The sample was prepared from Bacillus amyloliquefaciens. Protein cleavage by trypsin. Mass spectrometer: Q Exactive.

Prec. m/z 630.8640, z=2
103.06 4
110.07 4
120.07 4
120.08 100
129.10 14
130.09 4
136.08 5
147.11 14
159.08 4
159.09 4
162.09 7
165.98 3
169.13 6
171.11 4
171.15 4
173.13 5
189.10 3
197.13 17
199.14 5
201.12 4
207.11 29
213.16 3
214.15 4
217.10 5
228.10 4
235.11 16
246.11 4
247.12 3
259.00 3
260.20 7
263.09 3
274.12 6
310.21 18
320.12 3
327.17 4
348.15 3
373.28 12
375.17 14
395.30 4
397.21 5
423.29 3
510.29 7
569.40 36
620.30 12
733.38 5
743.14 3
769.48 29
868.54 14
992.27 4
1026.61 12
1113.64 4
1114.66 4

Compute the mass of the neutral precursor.
By the relation M = (m/z − 1.00728) × 2, M is 1259.713 Da.

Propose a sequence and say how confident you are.
  FSGTVAEPVILK: 99%

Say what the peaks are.
m/z 120.08: imm F
m/z 129.10: y1-H2O
m/z 130.09: y1-NH3
m/z 147.11: y1
m/z 159.08: internal GT
m/z 169.13: internal PV-CO
m/z 171.11: internal VA
m/z 173.13: internal TV-CO
m/z 197.13: internal PV
m/z 201.12: internal TV
m/z 207.11: a2
m/z 213.16: internal VI
m/z 217.10: b2-H2O
m/z 228.10: internal SGT-H2O
m/z 235.11: b2
m/z 246.11: internal SGT
m/z 260.20: y2
m/z 274.12: b3-H2O
m/z 310.21: internal PVI
m/z 373.28: y3
m/z 375.17: b4-H2O
m/z 397.21: internal VAEP
m/z 423.29: internal PVIL
m/z 569.40: y5
m/z 769.48: y7
m/z 868.54: y8
m/z 1026.61: y10
m/z 1113.64: y11

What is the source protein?
Aldehyde dehydrogenase family protein (PV946_19330, A0AAP3YHI9), residues 358 to 369.